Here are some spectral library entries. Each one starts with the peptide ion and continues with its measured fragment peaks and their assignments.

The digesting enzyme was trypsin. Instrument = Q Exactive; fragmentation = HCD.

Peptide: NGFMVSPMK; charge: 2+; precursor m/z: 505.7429
101.071 17
104.053 12 imm(M)
110.072 34
120.081 50 imm(F)
127.087 15
129.103 21 y1-H2O
130.087 14 y1-NH3
133.043 61
135.039 19
136.076 27
139.087 10
141.066 20
143.118 9
144.077 10 a2
147.113 25 y1
156.077 9
167.081 9
169.061 15
171.113 10
172.072 18 b2
173.128 12
175.119 14
186.087 15
187.144 100
199.108 8
202.110 7
215.139 16
226.119 24
230.096 9
235.120 13
244.166 27
251.150 8
258.091 8
319.141 17 b3
331.197 12
339.205 8
375.207 29 y3
403.212 28
405.214 39
448.260 15
462.239 25 y4
477.285 14
497.766 16
520.785 10
521.286 12
526.245 18
533.284 9
561.308 21 y5
569.312 14
569.812 16
570.312 18
609.327 8
666.864 22
678.395 13
679.398 18
687.361 36
692.347 29 y6
839.415 8 y7
857.465 36
896.437 10 y8
906.425 8
994.526 25
1040.561 13
1041.564 17
Match confidence: 99%

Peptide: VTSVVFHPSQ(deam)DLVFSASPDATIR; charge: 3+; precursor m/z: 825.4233
101.072 15
110.071 20 imm(H)
120.081 100 imm(F)
136.076 31
147.113 16
173.128 15 a2
175.119 32 y1
182.094 20
183.150 19
200.103 13
201.124 24 b2
206.354 12
206.379 12
211.144 15
219.149 19
235.109 13 internal-FS
250.118 13
272.172 12
289.163 29
301.514 12
310.151 11
311.135 26
328.188 13 internal-DLV
336.687 18 y6^2
424.220 15
460.290 26 y4
553.264 26
582.273 11
642.329 12
652.336 20
656.338 13 b12^2
672.369 80 y6
680.310 14
728.835 11
750.416 21
759.401 72 y7
770.421 13 b7
771.413 29
772.405 16
777.369 11
781.934 17
816.483 22
816.973 33
817.458 12
830.438 51 y8
847.464 12
899.568 54
917.471 70 y9
925.463 22
981.534 26
998.645 17
999.637 13
1006.661 15
1024.519 12
1064.540 79 y10
1163.608 14 y11
1164.609 15 y11 iso1
1198.580 31 b11
1212.609 15
1226.728 16
1311.660 55 b12
1361.780 15
1404.699 12
1410.726 35 b13
Match confidence: 90%

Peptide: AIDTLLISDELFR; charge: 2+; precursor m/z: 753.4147
102.056 12 imm(E)
120.081 60 imm(F)
129.103 12
130.087 10
136.076 87
147.113 16
157.134 59 a2
159.092 10
175.119 20 y1
185.129 34 b2
187.145 8 internal-TL-CO
197.128 9 internal-TL-H2O
201.124 8 internal-IS
213.087 8
215.139 20 internal-TL
217.082 15 internal-DT
227.176 7 internal-LL
229.119 11 internal-ID
233.092 18
243.134 17 internal-EL
244.093 15
249.124 21
250.122 8
260.197 11
261.088 11
277.119 20
278.115 26
300.155 16 b3
301.507 8
312.156 23 internal-IDT-H2O
322.189 8 y2
328.225 7 internal-TLL
330.166 20 internal-IDT
358.161 13 internal-DEL
361.245 9
383.193 34 b4-H2O
390.131 9
399.166 14
401.204 39 b4
406.160 12
435.273 8 y3
443.252 12 internal-IDTL
486.292 11 a5
496.278 22 b5-H2O
505.158 7
514.288 25 b5
564.316 24 y4
609.364 8 b6-H2O
627.372 13 b6
679.342 15 y5
691.395 7
747.932 12
766.374 78 y6
796.872 8
812.454 8
879.458 93 y7
933.429 27
953.582 13
992.542 100 y8
1080.494 14
1081.497 15
1105.630 19 y9
1206.670 13 y10
1321.704 27 y11
Match confidence: 99%